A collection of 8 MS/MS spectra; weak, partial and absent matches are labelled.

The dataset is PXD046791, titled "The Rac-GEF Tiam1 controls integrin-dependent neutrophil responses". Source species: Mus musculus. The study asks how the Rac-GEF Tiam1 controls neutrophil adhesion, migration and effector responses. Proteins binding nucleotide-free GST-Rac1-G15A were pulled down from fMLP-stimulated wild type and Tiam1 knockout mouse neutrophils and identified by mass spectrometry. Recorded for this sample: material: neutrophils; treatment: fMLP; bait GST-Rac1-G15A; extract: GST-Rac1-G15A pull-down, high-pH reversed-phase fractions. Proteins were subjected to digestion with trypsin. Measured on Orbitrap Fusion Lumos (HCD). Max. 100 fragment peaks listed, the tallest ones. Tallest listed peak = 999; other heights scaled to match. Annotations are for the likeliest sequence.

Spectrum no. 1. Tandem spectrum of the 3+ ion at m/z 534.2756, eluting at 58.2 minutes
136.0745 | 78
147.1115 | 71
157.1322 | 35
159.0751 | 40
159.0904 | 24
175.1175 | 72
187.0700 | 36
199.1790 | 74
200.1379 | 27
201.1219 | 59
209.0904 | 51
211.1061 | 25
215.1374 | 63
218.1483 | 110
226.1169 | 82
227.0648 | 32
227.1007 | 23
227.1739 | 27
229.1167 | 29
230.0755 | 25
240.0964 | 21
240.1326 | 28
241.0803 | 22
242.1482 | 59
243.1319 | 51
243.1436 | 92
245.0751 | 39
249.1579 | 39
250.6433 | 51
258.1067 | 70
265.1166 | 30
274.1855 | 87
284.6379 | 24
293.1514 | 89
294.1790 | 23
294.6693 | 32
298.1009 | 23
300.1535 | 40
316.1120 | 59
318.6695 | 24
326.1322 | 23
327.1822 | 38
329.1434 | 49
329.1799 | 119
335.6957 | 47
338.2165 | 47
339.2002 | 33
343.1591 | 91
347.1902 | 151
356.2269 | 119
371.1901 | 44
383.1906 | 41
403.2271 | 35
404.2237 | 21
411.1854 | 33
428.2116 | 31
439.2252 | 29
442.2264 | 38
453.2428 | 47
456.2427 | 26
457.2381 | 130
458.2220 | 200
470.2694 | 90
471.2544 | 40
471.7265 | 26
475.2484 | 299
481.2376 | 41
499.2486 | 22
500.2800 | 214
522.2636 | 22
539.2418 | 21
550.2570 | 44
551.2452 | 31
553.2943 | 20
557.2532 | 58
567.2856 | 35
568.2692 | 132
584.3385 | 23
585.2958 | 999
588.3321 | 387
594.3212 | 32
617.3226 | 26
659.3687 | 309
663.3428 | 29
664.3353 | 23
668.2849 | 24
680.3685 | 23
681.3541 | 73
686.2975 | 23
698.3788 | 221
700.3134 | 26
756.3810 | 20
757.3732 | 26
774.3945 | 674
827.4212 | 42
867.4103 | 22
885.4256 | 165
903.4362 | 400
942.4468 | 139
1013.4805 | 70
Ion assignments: 147.1115 [y(1) +K]; 218.1483 [y(2) +A]; 347.1902 [y(3) +Q(deam)]; 475.2484 [y(4) +Q]; 588.3321 [y(5) +L]; 294.6693 [y(5)^2]; 659.3687 [y(6) +A]; 774.3945 [y(7) +D]; 903.4362 [y(8) +E]; 243.1436 [b(2) +NK]; 356.2269 [b(3) +L]; 470.2694 [b(4) +N]; 585.2958 [b(5) +D]; 293.1514 [b(5)^2]; 698.3788 [b(6) +L]; 827.4212 [b(7) +E]; 942.4468 [b(8) +D]; 471.7265 [b(8)^2]; 1013.4805 [b(9) +A]; 200.1379 [y(2)-H2O]; 201.1219 [y(2)-NH3]; 329.1799 [y(3)-H2O]; 457.2381 [y(4)-H2O]; 458.2220 [y(4)-NH3]; 756.3810 [y(7)-H2O]; 757.3732 [y(7)-NH3]; 885.4256 [y(8)-H2O]; 226.1169 [b(2)-NH3]; 338.2165 [b(3)-H2O]; 339.2002 [b(3)-NH3]; 453.2428 [b(4)-NH3]; 567.2856 [b(5)-H2O]; 568.2692 [b(5)-NH3]; 284.6379 [b(5)-NH3^2]; 680.3685 [b(6)-H2O]; 681.3541 [b(6)-NH3]; 159.0751 [internal DA-CO]; 187.0700 [internal DA]; 215.1374 [internal LE-CO]; 227.0648 [internal ED-H2O]; 229.1167 [internal DL]; 230.0755 [internal ND]; 242.1482 [internal LQ]; 243.1319 [internal LE]; 245.0751 [internal ED]; 258.1067 [internal QQ(deam)]; 298.1009 [internal EDA-H2O]; 300.1535 [internal DAL]; 316.1120 [internal EDA]; 329.1434 [internal QQ(deam)A]; 343.1591 [internal LND]; 371.1901 [internal LQQ(deam)]; 428.2116 [internal DALQ]; 442.2264 [internal ALQQ(deam)]; 456.2427 [internal LNDL]; 471.2544 [internal KLND]
Proposed peptide: NKLNDLEDALQQ(deam)AK
Reliability: firm
Modified residues: deamidation on Q12 | Calculated mass: 1599.8104 Da | Bonds covered: 12 of 13 | Protein: Keratin, type II cytoskeletal 1 (KRT1, P04264)

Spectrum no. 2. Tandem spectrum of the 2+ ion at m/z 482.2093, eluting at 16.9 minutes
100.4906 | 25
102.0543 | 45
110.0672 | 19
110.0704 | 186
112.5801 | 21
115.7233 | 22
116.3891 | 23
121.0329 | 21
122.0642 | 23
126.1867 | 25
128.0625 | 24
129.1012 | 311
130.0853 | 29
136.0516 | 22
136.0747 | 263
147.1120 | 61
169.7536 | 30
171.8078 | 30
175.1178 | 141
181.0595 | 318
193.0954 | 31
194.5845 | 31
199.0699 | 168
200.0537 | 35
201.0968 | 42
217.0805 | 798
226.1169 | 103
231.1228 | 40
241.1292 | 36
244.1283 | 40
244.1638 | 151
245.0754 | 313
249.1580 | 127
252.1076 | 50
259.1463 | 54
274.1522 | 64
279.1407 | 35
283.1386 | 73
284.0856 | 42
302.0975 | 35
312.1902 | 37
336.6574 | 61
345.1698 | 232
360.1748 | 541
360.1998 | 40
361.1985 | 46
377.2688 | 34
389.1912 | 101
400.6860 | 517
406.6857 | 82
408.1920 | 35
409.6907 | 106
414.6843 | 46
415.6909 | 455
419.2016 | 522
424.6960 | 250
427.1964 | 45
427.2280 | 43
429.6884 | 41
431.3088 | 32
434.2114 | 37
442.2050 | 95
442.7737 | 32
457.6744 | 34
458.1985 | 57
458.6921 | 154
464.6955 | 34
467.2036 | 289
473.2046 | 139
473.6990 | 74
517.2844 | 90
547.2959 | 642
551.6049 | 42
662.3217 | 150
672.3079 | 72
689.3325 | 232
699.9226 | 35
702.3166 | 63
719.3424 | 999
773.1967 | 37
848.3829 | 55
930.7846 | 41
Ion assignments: 175.1178 [y(1) +R]; 361.1985 [y(2) +W]; 547.2959 [y(3) +K(cm)]; 662.3217 [y(4) +D]; 719.3424 [y(5) +G]; 360.1748 [y(5)^2]; 848.3829 [y(6) +E]; 424.6960 [y(6)^2]; 245.0754 [b(2) +DE]; 302.0975 [b(3) +G]; 702.3166 [y(5)-NH3]; 415.6909 [y(6)-H2O^2]; 284.0856 [b(3)-H2O]; 217.0805 [a(2)]; 473.2046 [parent-H2O^2]; 473.6990 [parent-NH3^2]; 102.0543 [immonium E]
Proposed peptide: DEGDK(cm)WR
Reliability: fair

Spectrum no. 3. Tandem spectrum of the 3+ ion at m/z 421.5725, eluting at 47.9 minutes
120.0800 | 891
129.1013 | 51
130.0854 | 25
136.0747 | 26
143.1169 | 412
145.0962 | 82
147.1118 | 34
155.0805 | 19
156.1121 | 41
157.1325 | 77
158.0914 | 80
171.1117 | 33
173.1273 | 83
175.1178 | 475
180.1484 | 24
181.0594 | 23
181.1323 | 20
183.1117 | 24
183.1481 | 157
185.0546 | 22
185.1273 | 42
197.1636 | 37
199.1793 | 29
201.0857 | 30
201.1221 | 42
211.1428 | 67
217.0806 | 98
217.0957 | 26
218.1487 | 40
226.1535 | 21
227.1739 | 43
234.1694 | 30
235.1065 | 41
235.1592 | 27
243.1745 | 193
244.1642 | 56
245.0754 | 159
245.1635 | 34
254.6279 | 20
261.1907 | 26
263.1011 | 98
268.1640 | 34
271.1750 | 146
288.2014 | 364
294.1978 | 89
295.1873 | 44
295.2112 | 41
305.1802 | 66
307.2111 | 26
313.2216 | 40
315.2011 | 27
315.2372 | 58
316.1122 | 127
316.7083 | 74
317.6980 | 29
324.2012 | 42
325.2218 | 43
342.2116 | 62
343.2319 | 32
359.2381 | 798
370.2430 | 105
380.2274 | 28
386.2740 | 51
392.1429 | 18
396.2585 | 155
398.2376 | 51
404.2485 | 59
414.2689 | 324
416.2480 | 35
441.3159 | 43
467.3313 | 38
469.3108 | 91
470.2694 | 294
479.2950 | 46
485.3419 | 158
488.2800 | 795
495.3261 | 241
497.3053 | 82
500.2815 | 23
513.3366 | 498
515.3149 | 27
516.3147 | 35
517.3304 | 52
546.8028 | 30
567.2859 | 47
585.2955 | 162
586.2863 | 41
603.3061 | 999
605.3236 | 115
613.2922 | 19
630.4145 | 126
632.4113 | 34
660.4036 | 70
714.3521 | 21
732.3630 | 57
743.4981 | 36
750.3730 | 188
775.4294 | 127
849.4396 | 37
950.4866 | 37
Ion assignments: 175.1178 [y(1) +R]; 288.2014 [y(2) +I]; 359.2381 [y(3) +A]; 488.2800 [y(4) +E]; 603.3061 [y(5) +D]; 750.3730 [y(6) +F]; 849.4396 [y(7) +V]; 950.4866 [y(8) +T]; 546.8028 [y(9)^2 +K(me)]; 171.1117 [b(2) +GL]; 313.2216 [b(3) +K(me)]; 414.2689 [b(4) +T]; 513.3366 [b(5) +V]; 660.4036 [b(6) +F]; 775.4294 [b(7) +D]; 158.0914 [y(1)-NH3]; 271.1750 [y(2)-NH3]; 342.2116 [y(3)-NH3]; 470.2694 [y(4)-H2O]; 585.2955 [y(5)-H2O]; 732.3630 [y(6)-H2O]; 295.2112 [b(3)-H2O]; 396.2585 [b(4)-H2O]; 495.3261 [b(5)-H2O]; 143.1169 [a(2)]; 386.2740 [a(4)]; 485.3419 [a(5)]; 632.4113 [a(6)]; 157.1325 [internal AI-CO]; 173.1273 [internal TV-CO]; 183.1117 [internal TV-H2O]; 185.1273 [internal AI]; 201.0857 [internal EA]; 201.1221 [internal TV]; 217.0806 [internal DE-CO]; 226.1535 [internal K(me)T-H2O]; 235.1065 [internal FD-CO]; 244.1642 [internal K(me)T]; 245.0754 [internal DE]; 263.1011 [internal FD]; 316.1122 [internal DEA]; 325.2218 [internal K(me)TV-H2O]; 343.2319 [internal K(me)TV]; 392.1429 [internal FDE]; 120.0800 [immonium F]
Proposed peptide: GLK(me)TVFDEAIR
Reliability: good
Modified residues: methylation on K3 | Calculated mass: 1261.7030 Da | Bonds covered: 9 of 10

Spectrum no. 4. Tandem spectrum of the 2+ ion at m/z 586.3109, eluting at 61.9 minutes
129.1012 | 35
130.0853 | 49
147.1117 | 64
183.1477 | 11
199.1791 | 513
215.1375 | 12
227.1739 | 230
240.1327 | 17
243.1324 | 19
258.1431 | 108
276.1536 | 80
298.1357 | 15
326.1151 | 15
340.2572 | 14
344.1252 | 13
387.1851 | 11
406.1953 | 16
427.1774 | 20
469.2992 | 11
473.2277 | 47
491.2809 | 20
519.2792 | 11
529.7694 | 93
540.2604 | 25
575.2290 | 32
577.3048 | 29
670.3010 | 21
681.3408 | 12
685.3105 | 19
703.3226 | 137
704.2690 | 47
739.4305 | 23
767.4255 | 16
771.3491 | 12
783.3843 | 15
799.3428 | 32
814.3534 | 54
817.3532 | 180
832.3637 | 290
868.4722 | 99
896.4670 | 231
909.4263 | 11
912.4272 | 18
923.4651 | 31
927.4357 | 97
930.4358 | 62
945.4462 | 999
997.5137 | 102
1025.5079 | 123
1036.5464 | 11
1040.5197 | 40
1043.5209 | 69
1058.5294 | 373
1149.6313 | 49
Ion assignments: 147.1117 [y(1) +K]; 276.1536 [y(2) +E]; 681.3408 [y(5) +YLE]; 832.3637 [y(6) +E(na)]; 945.4462 [y(7) +L]; 473.2277 [y(7)^2]; 1058.5294 [y(8) +L]; 529.7694 [y(8)^2]; 227.1739 [b(2) +LL]; 340.2572 [b(3) +L]; 491.2809 [b(4) +E(na)]; 767.4255 [b(6) +YL]; 896.4670 [b(7) +E]; 1025.5079 [b(8) +E]; 129.1012 [y(1)-H2O]; 130.0853 [y(1)-NH3]; 258.1431 [y(2)-H2O]; 387.1851 [y(3)-H2O]; 814.3534 [y(6)-H2O]; 927.4357 [y(7)-H2O]; 1040.5197 [y(8)-H2O]; 199.1791 [a(2)]; 739.4305 [a(6)]; 868.4722 [a(7)]; 997.5137 [a(8)]; 577.3048 [parent-H2O^2]; 215.1375 [internal LE-CO]; 243.1324 [internal LE]; 406.1953 [internal YLE]
Proposed peptide: LLLEYLEEK + a sodium ion in place of a proton (+21.982 Da) (site open)
Reliability: good
Protein: Glutathione S-transferase class-mu 26 kDa isozyme (P08515)

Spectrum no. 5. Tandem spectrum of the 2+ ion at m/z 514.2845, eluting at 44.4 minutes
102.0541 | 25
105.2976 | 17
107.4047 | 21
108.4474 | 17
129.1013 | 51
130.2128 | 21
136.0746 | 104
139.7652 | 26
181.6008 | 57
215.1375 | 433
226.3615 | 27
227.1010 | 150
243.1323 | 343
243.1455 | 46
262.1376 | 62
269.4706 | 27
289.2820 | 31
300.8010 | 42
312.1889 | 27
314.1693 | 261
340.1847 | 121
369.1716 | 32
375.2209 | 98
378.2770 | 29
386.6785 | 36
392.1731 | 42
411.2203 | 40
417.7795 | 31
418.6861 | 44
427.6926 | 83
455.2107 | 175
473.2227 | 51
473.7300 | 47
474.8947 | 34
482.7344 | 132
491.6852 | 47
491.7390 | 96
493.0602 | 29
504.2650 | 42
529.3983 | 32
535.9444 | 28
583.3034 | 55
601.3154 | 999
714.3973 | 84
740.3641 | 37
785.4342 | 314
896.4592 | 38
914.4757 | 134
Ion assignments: 262.1376 [y(2) +DK]; 375.2209 [y(3) +I]; 504.2650 [y(4) +Q(deam)]; 601.3154 [y(5) +P]; 714.3973 [y(6) +I]; 785.4342 [y(7) +A]; 914.4757 [y(8) +E]; 243.1323 [b(2) +IE]; 314.1693 [b(3) +A]; 129.1013 [y(1)-H2O]; 583.3034 [y(5)-H2O]; 896.4592 [y(8)-H2O]; 215.1375 [a(2)]; 227.1010 [internal PQ(deam)]; 340.1847 [internal IPQ(deam)]; 411.2203 [internal EAIP]; 455.2107 [internal PQ(deam)ID]; 102.0541 [immonium E]
Proposed peptide: IEAIPQ(deam)IDK
Reliability: firm
Modified residues: deamidation on Q6 | Calculated mass: 1026.5597 Da | Bonds covered: 7 of 8 | Protein: Glutathione S-transferase class-mu 26 kDa isozyme (P08515)

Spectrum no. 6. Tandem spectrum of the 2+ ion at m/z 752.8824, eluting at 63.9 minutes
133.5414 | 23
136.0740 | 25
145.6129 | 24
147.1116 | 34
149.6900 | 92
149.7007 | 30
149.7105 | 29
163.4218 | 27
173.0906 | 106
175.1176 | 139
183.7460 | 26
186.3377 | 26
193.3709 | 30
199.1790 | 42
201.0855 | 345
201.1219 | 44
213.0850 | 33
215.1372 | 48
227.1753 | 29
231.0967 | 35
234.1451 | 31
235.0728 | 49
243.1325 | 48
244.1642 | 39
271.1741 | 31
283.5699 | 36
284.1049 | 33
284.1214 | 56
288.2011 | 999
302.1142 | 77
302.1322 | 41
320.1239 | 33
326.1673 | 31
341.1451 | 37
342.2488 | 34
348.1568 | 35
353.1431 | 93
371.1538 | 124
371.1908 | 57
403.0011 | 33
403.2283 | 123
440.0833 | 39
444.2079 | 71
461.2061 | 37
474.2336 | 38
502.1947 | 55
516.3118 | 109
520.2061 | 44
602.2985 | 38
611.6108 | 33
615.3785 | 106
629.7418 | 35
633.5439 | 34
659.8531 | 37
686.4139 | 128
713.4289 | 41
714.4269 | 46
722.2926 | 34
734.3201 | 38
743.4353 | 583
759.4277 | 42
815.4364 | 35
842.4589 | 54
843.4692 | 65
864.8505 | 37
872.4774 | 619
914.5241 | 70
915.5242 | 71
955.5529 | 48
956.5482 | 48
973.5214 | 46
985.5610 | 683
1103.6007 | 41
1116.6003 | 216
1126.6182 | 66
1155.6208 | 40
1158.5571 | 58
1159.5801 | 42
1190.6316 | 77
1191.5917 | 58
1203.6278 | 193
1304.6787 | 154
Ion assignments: 175.1176 [y(1) +R]; 288.2011 [y(2) +I]; 403.2283 [y(3) +D]; 516.3118 [y(4) +L]; 615.3785 [y(5) +V]; 686.4139 [y(6) +A]; 743.4353 [y(7) +G]; 872.4774 [y(8) +E]; 985.5610 [y(9) +L]; 1116.6003 [y(10) +M]; 1203.6278 [y(11) +S]; 1304.6787 [y(12) +T]; 201.0855 [b(2) +AE]; 302.1322 [b(3) +T]; 520.2061 [b(5) +SM]; 271.1741 [y(2)-NH3]; 284.1214 [b(3)-H2O]; 371.1538 [b(4)-H2O]; 502.1947 [b(5)-H2O]; 173.0906 [a(2)]; 213.0850 [internal ET-H2O]; 215.1372 [internal LE-CO]; 231.0967 [internal ET]; 243.1325 [internal LE]; 302.1142 [internal TSM-H2O]; 320.1239 [internal TSM]; 371.1908 [internal LEGA]; 461.2061 [internal SMLE]
Proposed peptide: AETSMLEGAVLDIR
Reliability: fair

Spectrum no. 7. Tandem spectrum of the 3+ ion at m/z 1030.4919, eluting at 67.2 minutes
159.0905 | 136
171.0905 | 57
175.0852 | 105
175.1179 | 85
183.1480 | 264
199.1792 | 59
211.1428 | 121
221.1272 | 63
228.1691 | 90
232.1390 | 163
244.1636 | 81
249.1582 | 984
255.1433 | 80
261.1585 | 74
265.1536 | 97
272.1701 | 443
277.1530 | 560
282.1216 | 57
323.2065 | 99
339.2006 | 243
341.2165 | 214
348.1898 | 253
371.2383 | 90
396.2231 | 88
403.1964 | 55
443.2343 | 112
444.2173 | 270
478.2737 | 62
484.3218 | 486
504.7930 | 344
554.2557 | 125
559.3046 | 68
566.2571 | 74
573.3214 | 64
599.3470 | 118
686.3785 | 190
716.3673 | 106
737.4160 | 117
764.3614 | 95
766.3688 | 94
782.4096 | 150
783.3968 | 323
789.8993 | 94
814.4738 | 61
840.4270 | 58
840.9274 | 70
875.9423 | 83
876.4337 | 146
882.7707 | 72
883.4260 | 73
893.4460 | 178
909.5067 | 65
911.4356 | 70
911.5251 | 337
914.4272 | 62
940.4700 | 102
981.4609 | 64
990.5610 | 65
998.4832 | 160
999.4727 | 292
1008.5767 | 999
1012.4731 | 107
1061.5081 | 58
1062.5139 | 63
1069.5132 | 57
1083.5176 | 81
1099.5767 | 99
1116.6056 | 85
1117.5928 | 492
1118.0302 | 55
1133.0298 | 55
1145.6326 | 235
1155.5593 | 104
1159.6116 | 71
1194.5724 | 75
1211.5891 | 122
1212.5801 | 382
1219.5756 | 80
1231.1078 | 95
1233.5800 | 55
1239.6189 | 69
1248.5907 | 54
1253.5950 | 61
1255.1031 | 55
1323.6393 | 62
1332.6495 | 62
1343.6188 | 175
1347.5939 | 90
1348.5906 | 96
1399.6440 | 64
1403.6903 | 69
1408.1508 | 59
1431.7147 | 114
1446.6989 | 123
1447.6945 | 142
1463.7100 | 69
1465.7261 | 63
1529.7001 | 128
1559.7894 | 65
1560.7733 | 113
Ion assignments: 175.1179 [y(1) +R]; 232.1390 [y(2) +G]; 444.2173 [y(4) +PN(deam)]; 783.3968 [y(7) +PLE]; 999.4727 [y(9) +SE]; 1155.5593 [y(11) +GV]; 1212.5801 [y(12) +G]; 1343.6188 [y(13) +M]; 1529.7001 [y(14) +W]; 893.4460 [b(8)]; 1446.6989 [b(13)]; 1559.7894 [b(14) +I]; 766.3688 [y(7)-NH3]; 981.4609 [y(9)-H2O]; 1194.5724 [y(12)-H2O]; 876.4337 [b(8)-NH3]; 159.0905 [immonium W]; 1447.6945 [b(13) iso1]
Proposed peptide: KLMAQYGTPNNIDIWMGGVSEPLEPN(deam)GR with an M+1 precursor
Reliability: good
Modified residues: deamidation on N26 | Calculated mass: 3087.4794 Da | Bonds covered: 11 of 27 | Protein: Myeloperoxidase (Mpo, P11247)

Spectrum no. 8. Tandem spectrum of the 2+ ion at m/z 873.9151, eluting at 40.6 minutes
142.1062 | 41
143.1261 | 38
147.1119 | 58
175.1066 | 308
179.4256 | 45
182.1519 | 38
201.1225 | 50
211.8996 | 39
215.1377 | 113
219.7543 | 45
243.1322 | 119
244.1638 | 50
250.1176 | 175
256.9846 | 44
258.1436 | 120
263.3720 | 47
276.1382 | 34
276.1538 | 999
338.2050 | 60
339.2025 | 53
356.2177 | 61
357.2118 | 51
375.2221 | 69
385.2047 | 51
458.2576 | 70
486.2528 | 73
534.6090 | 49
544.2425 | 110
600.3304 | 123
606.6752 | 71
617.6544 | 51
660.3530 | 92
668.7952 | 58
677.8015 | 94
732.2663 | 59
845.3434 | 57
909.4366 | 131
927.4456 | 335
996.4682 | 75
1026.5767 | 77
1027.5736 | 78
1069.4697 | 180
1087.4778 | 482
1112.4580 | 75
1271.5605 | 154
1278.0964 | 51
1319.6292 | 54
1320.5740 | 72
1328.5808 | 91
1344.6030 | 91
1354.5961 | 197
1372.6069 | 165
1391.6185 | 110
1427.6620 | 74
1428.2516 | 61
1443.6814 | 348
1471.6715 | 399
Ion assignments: 175.1066 [y(1) +K(fo)]; 276.1538 [y(2) +T]; 375.2221 [y(3) +V]; 660.3530 [y(6) +PST]; 1320.5740 [y(11)]; 1391.6185 [y(12) +A]; 243.1322 [b(2) +EL]; 356.2177 [b(3) +L]; 927.4456 [b(8)]; 1087.4778 [b(9) +C(cam)]; 544.2425 [b(9)^2]; 1271.5605 [b(11) +PS]; 1372.6069 [b(12) +T]; 1471.6715 [b(13) +V]; 258.1436 [y(2)-H2O]; 357.2118 [y(3)-H2O]; 458.2576 [y(4)-H2O]; 338.2050 [b(3)-H2O]; 909.4366 [b(8)-H2O]; 1069.4697 [b(9)-H2O]; 1354.5961 [b(12)-H2O]; 677.8015 [b(12)-H2O^2]; 215.1377 [a(2)]; 1443.6814 [a(13)]; 201.1225 [internal TV]; 385.2047 [internal PSTV]; 486.2528 [internal PSTVT]
Proposed peptide: ELLANRDDC(cam)PSTVTK(fo)
Reliability: fair
Other contenders: ELLANRDDC(cam)PSTVT(fo)K [speculative]
Positional isomers that this scan does not fully resolve.
Protein: Resistin-like gamma (Retnlg, Q8K426)